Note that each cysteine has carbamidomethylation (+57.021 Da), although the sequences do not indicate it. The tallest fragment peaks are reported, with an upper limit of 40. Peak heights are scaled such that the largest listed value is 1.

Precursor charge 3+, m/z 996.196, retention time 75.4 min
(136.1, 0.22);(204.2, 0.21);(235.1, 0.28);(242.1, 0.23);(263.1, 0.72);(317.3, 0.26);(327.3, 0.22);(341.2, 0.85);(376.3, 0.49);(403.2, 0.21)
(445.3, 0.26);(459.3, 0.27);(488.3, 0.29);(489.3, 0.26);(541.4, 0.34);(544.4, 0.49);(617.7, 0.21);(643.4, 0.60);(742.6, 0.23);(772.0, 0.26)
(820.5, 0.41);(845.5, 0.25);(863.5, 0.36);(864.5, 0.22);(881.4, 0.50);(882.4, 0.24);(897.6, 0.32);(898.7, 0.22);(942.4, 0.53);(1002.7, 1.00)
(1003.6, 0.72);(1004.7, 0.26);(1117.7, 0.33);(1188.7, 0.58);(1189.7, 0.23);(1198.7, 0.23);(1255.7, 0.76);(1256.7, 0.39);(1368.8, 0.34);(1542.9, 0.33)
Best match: VYIISATDLQPQDPSGLADPYVVVQLGK
Confidence: 0.99
PTMs: none | Molecular formula: C136H216N32O43 | Share of listed intensity explained: 59% | Bonds covered: 14 of 27 | Species: Exaiptasia diaphana | Measured neutral mass: 2985.566 Da | Stretches of unproven order: V1-Y2, I4-D8, L9-Q10, P11-D13, P14-L17, P20-Y21, G27-K28
What each peak is: 204.2 -> y2, 317.3 -> y3, 445.3 -> y4, 544.4 -> y5, 643.4 -> y6, 742.6 -> y7, 1002.7 -> y9, 1117.7 -> y10, 1188.7 -> y11, 1542.9 -> y15, 772.0 -> y15++, 942.4 -> y18++, 263.1 -> b2, 376.3 -> b3, 863.5 -> b8, 820.5 -> y16-H2O++, 845.5 -> b8-H2O, 235.1 -> a2, 136.1 -> immonium Y, 864.5 -> b8 isotope, 1003.6 -> y9 isotope, 1189.7 -> y11 isotope

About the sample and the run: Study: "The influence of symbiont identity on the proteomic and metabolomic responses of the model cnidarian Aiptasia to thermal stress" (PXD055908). Organism of origin: Exaiptasia diaphana. The sample: material: host tissue fraction (symbionts removed). enzyme=trypsin. The mass spectrometer used was Orbitrap Fusion Lumos, with HCD as the fragmentation method. Fragments were measured at unit resolution, so match them within 0.5 m/z.